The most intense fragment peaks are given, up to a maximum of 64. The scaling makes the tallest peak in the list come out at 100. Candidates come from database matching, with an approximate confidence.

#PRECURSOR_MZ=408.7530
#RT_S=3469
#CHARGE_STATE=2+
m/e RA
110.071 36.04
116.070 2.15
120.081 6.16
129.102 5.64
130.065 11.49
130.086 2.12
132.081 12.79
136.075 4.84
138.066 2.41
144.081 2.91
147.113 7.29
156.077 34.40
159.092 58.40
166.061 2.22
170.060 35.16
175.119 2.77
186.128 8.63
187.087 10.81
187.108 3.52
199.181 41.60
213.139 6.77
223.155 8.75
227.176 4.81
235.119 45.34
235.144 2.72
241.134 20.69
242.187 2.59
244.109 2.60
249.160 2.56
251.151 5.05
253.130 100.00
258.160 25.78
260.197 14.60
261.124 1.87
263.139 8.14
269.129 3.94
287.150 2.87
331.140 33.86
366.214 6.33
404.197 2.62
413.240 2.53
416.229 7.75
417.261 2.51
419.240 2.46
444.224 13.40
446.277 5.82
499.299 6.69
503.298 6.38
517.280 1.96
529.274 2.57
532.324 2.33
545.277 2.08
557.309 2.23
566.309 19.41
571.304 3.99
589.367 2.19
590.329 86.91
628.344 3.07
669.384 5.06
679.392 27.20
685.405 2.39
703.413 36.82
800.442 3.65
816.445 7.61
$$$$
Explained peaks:
* 147.113 = y1 +K
* 260.197 = y2 +L
* 446.277 = y3 +W
* 503.298 = y4 +G
* 590.329 = y5 +S
* 703.413 = y6 +I
* 227.176 = b2 +II
* 557.309 = b5 +SGW
* 129.102 = y1-H2O
* 130.086 = y1-NH3
* 242.187 = y2-H2O
* 685.405 = y6-H2O
* 199.181 = a2
* 331.140 = SGW internal
* 444.224 = ISGW internal
* 159.092 = imm(W)
Ranking:
#1 IISGWLK	99%
PTMs: none | Elemental formula: C40H65N9O9 | Theoretical neutral mass: 815.4905 Da | Explained intensity: 38% | Bond coverage: 6 of 6 | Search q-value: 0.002 | Residues whose order the peaks leave open: none

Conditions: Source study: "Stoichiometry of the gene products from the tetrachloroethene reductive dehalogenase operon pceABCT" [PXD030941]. The protein sample was treated with trypsin for digestion. MS instrument: Orbitrap Exploris 480.